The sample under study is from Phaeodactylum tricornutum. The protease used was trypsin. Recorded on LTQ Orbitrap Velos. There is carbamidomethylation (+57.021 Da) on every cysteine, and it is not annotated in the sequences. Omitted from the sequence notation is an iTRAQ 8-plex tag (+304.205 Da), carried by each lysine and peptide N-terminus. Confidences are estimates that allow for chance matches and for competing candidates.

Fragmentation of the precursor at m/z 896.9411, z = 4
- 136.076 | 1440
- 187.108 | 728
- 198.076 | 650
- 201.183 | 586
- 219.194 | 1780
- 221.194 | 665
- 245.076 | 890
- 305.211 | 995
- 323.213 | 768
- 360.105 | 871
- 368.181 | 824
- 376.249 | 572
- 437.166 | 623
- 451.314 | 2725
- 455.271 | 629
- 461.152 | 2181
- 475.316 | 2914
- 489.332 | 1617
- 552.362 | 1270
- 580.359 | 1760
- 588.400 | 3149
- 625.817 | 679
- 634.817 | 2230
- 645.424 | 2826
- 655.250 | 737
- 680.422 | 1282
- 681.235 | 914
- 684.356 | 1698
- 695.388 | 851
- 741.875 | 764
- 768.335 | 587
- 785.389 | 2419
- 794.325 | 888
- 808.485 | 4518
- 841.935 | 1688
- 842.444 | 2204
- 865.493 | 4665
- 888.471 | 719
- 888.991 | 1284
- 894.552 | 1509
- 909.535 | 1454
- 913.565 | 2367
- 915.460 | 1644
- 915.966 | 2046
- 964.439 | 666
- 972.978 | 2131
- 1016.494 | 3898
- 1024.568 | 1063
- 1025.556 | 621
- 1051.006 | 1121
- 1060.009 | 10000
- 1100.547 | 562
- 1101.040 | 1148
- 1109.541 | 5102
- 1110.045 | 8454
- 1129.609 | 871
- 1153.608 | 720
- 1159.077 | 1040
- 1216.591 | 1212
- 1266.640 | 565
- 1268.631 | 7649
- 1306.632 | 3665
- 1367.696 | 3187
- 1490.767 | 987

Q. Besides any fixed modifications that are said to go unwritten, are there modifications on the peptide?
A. Yes, it bears deamidation on Q26.

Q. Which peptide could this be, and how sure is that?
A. GILGYTDEDVVSSDFISDTHSSIFDQ(+0.98)K [confident, 99%]

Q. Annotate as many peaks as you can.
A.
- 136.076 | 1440 imm. Y
- 187.108 | 728 internal VS
- 198.076 | 650 unknown
- 201.183 | 586 unknown
- 219.194 | 1780 unknown
- 221.194 | 665 unknown
- 245.076 | 890 internal DE
- 305.211 | 995 tag ion
- 323.213 | 768 unknown
- 360.105 | 871 internal DED
- 368.181 | 824 unknown
- 376.249 | 572 unknown
- 437.166 | 623 internal GYTD
- 451.314 | 2725 y1
- 455.271 | 629 unknown
- 461.152 | 2181 internal TDED
- 475.316 | 2914 b2
- 489.332 | 1617 unknown
- 552.362 | 1270 unknown
- 580.359 | 1760 y2
- 588.400 | 3149 b3
- 625.817 | 679 unknown
- 634.817 | 2230 unknown
- 645.424 | 2826 b4
- 655.250 | 737 unknown
- 680.422 | 1282 unknown
- 681.235 | 914 unknown
- 684.356 | 1698 y9 2+
- 695.388 | 851 y3
- 741.875 | 764 y10 2+
- 768.335 | 587 unknown
- 785.389 | 2419 y11 2+
- 794.325 | 888 unknown
- 808.485 | 4518 b5
- 841.935 | 1688 y12 2+
- 842.444 | 2204 y4
- 865.493 | 4665 unknown
- 888.471 | 719 unknown
- 888.991 | 1284 unknown
- 894.552 | 1509 unknown
- 909.535 | 1454 b6
- 913.565 | 2367 unknown
- 915.460 | 1644 y13 2+
- 915.966 | 2046 y13 2+ isotope
- 964.439 | 666 unknown
- 972.978 | 2131 y14 2+
- 1016.494 | 3898 y15 2+
- 1024.568 | 1063 b7
- 1025.556 | 621 y6-NH3
- 1051.006 | 1121 y16-H2O 2+
- 1060.009 | 10000 y16 2+
- 1100.547 | 562 y17-H2O 2+
- 1101.040 | 1148 y17-NH3 2+
- 1109.541 | 5102 y17 2+
- 1110.045 | 8454 y17 2+ isotope
- 1129.609 | 871 y7
- 1153.608 | 720 b8
- 1159.077 | 1040 y18 2+
- 1216.591 | 1212 y19 2+
- 1266.640 | 565 unknown
- 1268.631 | 7649 b9
- 1306.632 | 3665 b22-H2O 2+
- 1367.696 | 3187 b10
- 1490.767 | 987 unknown

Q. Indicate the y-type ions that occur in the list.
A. y1, y2, y3, y4, y7, y9, y10, y11, y12, y13, y14, y15, y16, y17, y18 and y19.

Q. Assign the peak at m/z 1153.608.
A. Peak at m/z 1153.608, assigned b8: the first 8 residues (GILGYTDE), charge 1+.

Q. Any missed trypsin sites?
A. No, none.